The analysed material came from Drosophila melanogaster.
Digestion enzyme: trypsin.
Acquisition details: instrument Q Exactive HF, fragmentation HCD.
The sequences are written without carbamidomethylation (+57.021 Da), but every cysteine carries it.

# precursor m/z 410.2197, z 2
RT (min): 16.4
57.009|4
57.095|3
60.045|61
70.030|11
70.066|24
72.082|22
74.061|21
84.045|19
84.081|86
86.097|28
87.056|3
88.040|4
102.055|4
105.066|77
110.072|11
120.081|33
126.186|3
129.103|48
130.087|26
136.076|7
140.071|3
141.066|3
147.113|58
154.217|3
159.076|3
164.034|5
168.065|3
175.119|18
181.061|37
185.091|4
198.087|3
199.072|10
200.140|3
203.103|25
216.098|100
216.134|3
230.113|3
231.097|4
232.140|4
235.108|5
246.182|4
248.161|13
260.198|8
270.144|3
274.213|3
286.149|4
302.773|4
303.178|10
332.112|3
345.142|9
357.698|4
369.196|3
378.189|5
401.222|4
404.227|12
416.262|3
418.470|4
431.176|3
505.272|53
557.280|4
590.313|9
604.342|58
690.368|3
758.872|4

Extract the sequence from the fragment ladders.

Given a precursor m/z of 410.2197 and a charge of 2+, the neutral mass equals 818.425 Da.

y ladder, starting at 19.018 for water plus a proton, read from the C-terminus:
y1 175.119: +156.101 = R
y2 303.178: +128.059 = Q
y3 404.227: +101.049 = T
y4 505.272: +101.045 = T
y5 604.342: +99.070 = V
From: last y ion; to: whole peptide (MH+); difference: 215.09 = maybe N + T, or Q + S; order not shown

Combined: {215.09}VTTQR. These steps give only the mass of each gap.

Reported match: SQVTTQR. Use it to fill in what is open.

Gap 215.09 -> SQ (215.091)
Calculated mass 818.425 Da; observed 818.425 Da.

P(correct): 0.99
Peak labels:
175.12 y1
303.18 y2
404.23 y3
505.27 y4
604.34 y5
216.10 b2
286.15 y2-NH3
357.70 y6-H2O++
198.09 b2-H2O
199.07 b2-NH3
60.05 a1
72.08 V immonium
74.06 T immonium
84.05 Q-NH3 immonium